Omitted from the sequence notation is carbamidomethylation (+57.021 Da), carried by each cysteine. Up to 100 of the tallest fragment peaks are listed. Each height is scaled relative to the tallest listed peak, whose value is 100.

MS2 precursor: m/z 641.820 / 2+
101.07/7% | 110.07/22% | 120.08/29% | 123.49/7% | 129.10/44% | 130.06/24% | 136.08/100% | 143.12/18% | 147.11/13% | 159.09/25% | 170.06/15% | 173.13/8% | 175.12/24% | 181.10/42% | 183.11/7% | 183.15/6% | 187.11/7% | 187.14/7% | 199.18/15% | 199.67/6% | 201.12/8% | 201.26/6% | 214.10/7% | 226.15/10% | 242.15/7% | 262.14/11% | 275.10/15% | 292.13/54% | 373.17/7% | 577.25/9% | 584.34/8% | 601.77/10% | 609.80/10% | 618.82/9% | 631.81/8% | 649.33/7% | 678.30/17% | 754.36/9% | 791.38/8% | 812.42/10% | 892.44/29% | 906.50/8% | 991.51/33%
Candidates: {"YQVTITWEDK": "99%"}
Modified residues: none | Chemical formula: C59H87N13O19 | Backbone bonds with an ion: 7 of 9 | Source protein: DUF1510 domain-containing protein (BATR1942_11365, A0ABM5LZ83) | Protein positions: 211-220
Identified fragments:
- 136.08: immonium Y
- 292.13: b2
- 129.10: y1-H2O
- 991.51: y8
- 892.44: b7
- 159.09: immonium W
- 678.30: y5
- 275.10: b2-NH3
- 147.11: y1
- 262.14: y2
- 577.25: y4
- 173.13: internal VT-CO
- 201.12: internal VT
- 791.38: y6
- 183.11: internal VT-H2O
- 373.17: y3-H2O
- 101.07: immonium Q

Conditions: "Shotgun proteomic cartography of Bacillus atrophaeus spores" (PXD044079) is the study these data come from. The sample was prepared from Bacillus atrophaeus ATCC 9372. Recorded for this sample: strain: ATCC 9372; material: spores; extract: SDS-PAGE single band, trypsin digest. Proteins were proteolysed with trypsin. Recorded on Q Exactive HF.